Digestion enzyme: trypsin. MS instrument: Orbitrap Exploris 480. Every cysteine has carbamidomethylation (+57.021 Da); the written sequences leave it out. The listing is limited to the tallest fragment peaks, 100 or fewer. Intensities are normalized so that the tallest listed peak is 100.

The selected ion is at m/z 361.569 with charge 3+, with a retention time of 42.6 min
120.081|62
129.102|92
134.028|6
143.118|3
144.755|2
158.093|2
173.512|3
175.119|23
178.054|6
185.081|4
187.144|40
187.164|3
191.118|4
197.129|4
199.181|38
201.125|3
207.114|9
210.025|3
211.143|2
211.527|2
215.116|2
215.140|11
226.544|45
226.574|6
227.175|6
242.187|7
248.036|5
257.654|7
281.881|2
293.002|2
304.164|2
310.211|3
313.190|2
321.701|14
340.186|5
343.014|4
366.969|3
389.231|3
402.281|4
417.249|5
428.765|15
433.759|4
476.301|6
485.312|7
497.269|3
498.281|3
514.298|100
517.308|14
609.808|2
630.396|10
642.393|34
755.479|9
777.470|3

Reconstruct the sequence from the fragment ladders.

Neutral precursor mass: 1081.685 Da, from m/z 361.569 at charge 3+.

Here is the y series, read from the C-terminus and starting from water plus a proton (19.018):
y1 175.119: +156.101 = R
y2 304.164: +129.045 = E
y3 417.249: +113.085 = L/I
y4 514.298: +97.049 = P
y5 642.393: +128.095 = K
y6 755.479: +113.086 = L/I
MH+ - last y ion: 327.21 = an unread stretch

Together the steps give <gap 327.21>LKPLER, with each open stretch written as its mass. Read L as L or I.

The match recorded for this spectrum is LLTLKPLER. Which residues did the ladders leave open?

LLT accounts for the 327.21 gap (calc. 327.216).
Calculated mass 1081.686 Da; observed 1081.685 Da.

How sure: 99%
Fragment annotation: y1 = 175.119, y2 = 304.164, y3 = 417.249, y4 = 514.298, y4^2 = 257.654, y5 = 642.393, y5^2 = 321.701, y6 = 755.479, y7^2 = 428.765, y8^2 = 485.312, b2 = 227.175, y1-17 = 158.093, y4-17 = 497.269, y5-17^2 = 313.190, y8-18^2 = 476.301, b3-18 = 310.211, a2 = 199.181, internal LT-28 = 187.144, internal LT-18 = 197.129, internal PL = 211.143, internal LT = 215.140, internal LK = 242.187, internal PLE = 340.186